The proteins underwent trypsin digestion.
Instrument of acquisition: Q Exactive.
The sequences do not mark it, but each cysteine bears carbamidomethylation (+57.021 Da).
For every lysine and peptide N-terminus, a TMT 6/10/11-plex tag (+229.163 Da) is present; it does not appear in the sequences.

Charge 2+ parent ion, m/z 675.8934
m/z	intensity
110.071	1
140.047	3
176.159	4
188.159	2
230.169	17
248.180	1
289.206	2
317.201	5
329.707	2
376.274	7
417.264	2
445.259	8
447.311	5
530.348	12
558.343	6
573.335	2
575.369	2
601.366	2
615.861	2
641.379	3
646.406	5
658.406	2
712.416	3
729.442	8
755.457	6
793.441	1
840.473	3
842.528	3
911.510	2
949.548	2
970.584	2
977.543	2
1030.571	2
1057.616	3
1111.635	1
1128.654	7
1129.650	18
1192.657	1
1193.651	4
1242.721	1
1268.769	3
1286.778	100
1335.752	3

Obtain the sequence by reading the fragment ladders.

Precursor: m/z 675.8934; charge: 2+; neutral mass: 1349.772 Da.

The y ions, taken from the C-terminus, build up from water plus a proton (19.018):
y1 376.274: +357.256 = K(+229.16)
y2 447.311: +71.037 = A
y3 575.369: +128.058 = Q
y4 646.406: +71.037 = A
y5 793.441: +147.035 = M(+15.99)
MH+ - last y ion: 557.34 = a gap, left open

The b-ion series, read from the N-terminus, with a start of 1.007 (one proton):
b1 317.201: +316.194 = S with the terminal +229.16
b2 445.259: +128.058 = Q
b3 558.343: +113.084 = L/I

Record: peptide SQIM[Oxidation]AQAK, matched; mass 1349.774 Da, calculated. These steps cannot tell L from I.

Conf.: 99%
Marked peaks: y1 (376.274), y2 (447.311), y3 (575.369), y4 (646.406), y5 (793.441), b1 (317.201), b2 (445.259), b3 (558.343), y5-CH4SO (729.442), y6-CH4SO (842.528), y7-CH4SO (970.584), b4-CH4SO (641.379), b5-CH4SO (712.416), b6-CH4SO (840.473), b7-CH4SO (911.510), a1 (289.206), a2 (417.264), a3 (530.348), tag ion (230.169)